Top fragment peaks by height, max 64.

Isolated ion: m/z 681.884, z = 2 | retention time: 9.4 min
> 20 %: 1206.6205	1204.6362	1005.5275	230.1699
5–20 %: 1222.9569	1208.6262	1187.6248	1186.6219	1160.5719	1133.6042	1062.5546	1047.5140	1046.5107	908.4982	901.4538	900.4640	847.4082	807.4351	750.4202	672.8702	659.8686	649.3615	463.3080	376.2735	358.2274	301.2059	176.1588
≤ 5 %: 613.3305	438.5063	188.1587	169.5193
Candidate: [TMT6plex]-AGPTGTGESK[TMT6plex]
Reliability: 99%
Formula: C52[13C]8H101N13[15N]2O20 | Calculated mass: 1361.7556 Da | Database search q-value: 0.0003 | Protein: Transthyretin (TTR, P02766) | Position in protein: 20-29 | Species: Homo sapiens | Observed mass: 1361.753 Da
Assigned peaks: y_1 376.2735, y_2 463.3080, y_4 649.3615, y_5 750.4202, y_6 807.4351, y_7 908.4982, y_8 1005.5275, y_9 1062.5546, b_1 301.2059, b_2 358.2274, b_8 900.4640, parent-H2O 2+ 672.8702, cleaved tag 230.1699

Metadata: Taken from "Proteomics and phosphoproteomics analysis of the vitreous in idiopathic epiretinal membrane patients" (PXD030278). Organism: Homo sapiens. Conditions of this sample: material: vitreous humor. Digestion was done with trypsin. These are HCD spectra acquired on Orbitrap Exploris 480.